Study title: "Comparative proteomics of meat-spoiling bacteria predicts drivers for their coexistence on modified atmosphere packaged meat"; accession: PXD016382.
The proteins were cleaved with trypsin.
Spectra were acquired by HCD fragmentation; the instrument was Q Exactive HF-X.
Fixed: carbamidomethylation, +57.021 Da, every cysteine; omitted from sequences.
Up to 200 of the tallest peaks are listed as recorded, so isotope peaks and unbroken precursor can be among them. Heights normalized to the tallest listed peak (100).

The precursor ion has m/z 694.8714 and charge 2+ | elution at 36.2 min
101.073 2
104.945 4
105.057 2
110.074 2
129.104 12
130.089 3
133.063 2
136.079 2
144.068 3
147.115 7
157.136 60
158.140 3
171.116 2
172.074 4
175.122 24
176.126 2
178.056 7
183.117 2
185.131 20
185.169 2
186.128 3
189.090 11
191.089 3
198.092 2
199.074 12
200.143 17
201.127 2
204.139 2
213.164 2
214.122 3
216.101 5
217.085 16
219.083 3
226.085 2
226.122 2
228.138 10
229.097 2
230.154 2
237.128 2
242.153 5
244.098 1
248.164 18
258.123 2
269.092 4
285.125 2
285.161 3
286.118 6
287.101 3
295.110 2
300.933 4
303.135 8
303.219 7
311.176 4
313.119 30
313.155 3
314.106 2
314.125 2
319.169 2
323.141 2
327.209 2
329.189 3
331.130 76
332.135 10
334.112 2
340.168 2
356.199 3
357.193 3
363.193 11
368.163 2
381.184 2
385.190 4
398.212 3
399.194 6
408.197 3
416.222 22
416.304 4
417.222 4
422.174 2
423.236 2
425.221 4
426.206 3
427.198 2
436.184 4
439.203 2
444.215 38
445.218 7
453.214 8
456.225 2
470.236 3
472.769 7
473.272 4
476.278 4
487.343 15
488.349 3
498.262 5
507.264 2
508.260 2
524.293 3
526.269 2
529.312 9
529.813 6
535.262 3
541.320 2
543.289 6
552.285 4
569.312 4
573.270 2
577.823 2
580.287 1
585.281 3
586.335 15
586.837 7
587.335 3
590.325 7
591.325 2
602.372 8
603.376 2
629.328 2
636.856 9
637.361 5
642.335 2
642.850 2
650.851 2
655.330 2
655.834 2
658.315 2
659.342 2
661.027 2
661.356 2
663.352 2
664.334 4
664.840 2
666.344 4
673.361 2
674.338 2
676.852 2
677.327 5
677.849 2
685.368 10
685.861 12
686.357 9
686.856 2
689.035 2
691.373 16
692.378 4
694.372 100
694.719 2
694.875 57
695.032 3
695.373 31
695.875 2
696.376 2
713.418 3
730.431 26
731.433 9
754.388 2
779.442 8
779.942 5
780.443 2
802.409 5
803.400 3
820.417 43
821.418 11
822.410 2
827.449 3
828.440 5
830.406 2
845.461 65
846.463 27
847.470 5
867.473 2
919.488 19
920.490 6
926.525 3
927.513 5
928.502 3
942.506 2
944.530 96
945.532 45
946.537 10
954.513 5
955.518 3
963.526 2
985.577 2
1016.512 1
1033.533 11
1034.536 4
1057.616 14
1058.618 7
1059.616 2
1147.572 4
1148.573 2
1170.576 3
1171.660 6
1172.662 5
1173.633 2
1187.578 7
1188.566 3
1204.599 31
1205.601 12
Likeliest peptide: AIGNNVETNLDTK
Conf.: 0.90
Modifications: none
Molecular formula: C57H97N17O23
Calculated monoisotopic mass: 1387.6943 Da
Mass error: +24.4 ppm
Explained intensity: 25%
Order taken from the database: none
Peak labels: y1-H2O 129.104, y1-NH3 130.089, y1 147.115, a2 157.136, a2 isotope 158.140, b2 185.131, y2-H2O 230.154, b3 242.153, y2 248.164, int IGN 285.161, int GNN 286.118, int TNL-H2O 311.176, int TNL 329.189, b4 356.199, y3 363.193, int GNNV 385.190, b5-NH3 453.214, y4 476.278, y9-H2O++ 508.260, a6 541.320, b6-NH3 552.285, b6 569.312, y5 590.325, y5 isotope 591.325, y12++ 659.342, y6-H2O 673.361, precursor-H2O++ 685.861, precursor-H2O++ isotope 686.357, precursor-H2O++ 2nd isotope 686.856, y6 691.373, y6 isotope 692.378, y7-H2O 802.409, y7 820.417, y7 isotope 821.418, y8 919.488, y8 isotope 920.490, y9-NH3 1016.512, y9 1033.533, y9 isotope 1034.536, y10 1147.572, y10 isotope 1148.573, y11-NH3 1187.578, y11 1204.599, y11 isotope 1205.601
Probable second peptide in the scan: DTNIVDQDALKR (2+, m/z 694.36): y1 175.122, b2 217.085, y2 303.219, b3 331.130, y3 416.304, b4 444.215, y4 487.343, b5 543.289, y5 602.372, b6 658.315, y6 730.431, y7 845.461, y8 944.530, y9 1057.616, y10 1171.660